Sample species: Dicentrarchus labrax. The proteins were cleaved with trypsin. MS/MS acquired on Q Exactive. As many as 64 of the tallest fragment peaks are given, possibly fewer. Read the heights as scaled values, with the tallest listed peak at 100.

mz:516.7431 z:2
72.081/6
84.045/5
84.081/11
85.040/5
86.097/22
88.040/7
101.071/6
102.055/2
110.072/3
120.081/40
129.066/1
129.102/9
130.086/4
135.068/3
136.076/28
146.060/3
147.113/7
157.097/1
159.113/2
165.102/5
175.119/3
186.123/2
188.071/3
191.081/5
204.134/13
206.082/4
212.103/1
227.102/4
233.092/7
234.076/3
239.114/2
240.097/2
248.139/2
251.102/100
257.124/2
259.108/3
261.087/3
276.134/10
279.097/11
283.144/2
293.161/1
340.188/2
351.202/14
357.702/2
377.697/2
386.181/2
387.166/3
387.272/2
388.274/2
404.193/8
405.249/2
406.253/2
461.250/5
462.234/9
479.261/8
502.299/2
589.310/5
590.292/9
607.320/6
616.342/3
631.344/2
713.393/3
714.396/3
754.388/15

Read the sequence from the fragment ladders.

With m/z 516.7431 and charge 2+, the precursor has a neutral mass of 1031.472 Da.

y ladder, read from the C-terminal end, beginning with water plus a proton (19.018):
y1 147.113: +128.095 = K
y2 204.134: +57.021 = G
y3 351.202: +147.068 = F
y4 479.261: +128.059 = Q
y5 607.320: +128.059 = Q
y6 754.388: +147.068 = F
Delta mass, final y ion to intact peptide (MH+): 278.09 = possibly D + Y, or F + M, or M + M(+15.99)

Result: [278.09 Da]FQQFGK, incomplete where a mass is shown.

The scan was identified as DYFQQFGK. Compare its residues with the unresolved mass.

Gap 278.09 -> DY (278.090)
Whole peptide: calculated 1031.471 Da, measured 1031.472.

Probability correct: 0.99
Fragment matches: 84.045 [immonium Q-NH3]; 84.081 [immonium K-NH3]; 88.040 [a1]; 101.071 [immonium Q]; 120.081 [immonium F]; 129.102 [y1-H2O]; 130.086 [y1-NH3]; 136.076 [immonium Y]; 147.113 [y1]; 186.123 [y2-H2O]; 204.134 [y2]; 248.139 [int(FQ-CO)]; 251.102 [a2]; 257.124 [int(QQ)]; 261.087 [b2-H2O]; 276.134 [int(FQ)]; 279.097 [b2]; 351.202 [y3]; 377.697 [y6^2+]; 404.193 [int(FQQ)]; 461.250 [y4-H2O]; 462.234 [y4-NH3]; 479.261 [y4]; 590.292 [y5-NH3]; 607.320 [y5]; 754.388 [y6]
Probably co-isolated: KYIPELSPNDVLR/3 at m/z 515.29, with 175.119 [y1]; 387.272 [y3]; 405.249 [b3]; 502.299 [b4]; 616.342 [y5]; 631.344 [b5]; 713.393 [y6]